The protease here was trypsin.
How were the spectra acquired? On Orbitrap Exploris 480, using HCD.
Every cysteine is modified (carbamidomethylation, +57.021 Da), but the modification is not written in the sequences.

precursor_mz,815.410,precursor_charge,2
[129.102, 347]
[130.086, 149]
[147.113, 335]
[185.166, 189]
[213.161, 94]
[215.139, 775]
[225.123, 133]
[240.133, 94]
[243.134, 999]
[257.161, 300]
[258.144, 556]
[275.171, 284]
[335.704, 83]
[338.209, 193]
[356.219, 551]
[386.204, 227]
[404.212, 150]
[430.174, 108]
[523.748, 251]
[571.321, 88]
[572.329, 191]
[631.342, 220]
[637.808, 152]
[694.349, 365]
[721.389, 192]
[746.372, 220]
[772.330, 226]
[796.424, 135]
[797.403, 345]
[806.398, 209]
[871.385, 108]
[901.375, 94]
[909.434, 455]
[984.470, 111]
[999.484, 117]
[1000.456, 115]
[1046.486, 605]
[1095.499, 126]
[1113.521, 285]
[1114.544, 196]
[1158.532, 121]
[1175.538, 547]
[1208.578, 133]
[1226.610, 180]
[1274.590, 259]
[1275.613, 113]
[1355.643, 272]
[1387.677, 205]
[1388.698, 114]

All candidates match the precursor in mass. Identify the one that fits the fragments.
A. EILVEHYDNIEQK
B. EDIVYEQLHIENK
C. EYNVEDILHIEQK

It is A, EILVEHYDNIEQK.

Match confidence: 99%
Peak labels: y1-H2O at 129.102, y1-NH3 at 130.086, y1 at 147.113, int. LV-CO at 185.166, int. LV at 213.161, a2 at 215.139, b2-H2O at 225.123, b2 at 243.134, y2-H2O at 257.161, y2-NH3 at 258.144, y2 at 275.171, b3-H2O at 338.209, b3 at 356.219, y3-H2O at 386.204, y3 at 404.212, int. EHY at 430.174, y8^2 at 523.748, y5 at 631.342, y10^2 at 637.808, y11^2 at 694.349, b6 at 721.389, y6 at 746.372, p-H2O^2 at 806.398, y7 at 909.434, b8 at 999.484, y8 at 1046.486, b9-H2O at 1095.499, b9 at 1113.521, y9 at 1175.538, b10-H2O at 1208.578, b10 at 1226.610, y10 at 1274.590, b11 at 1355.643, y11 at 1387.677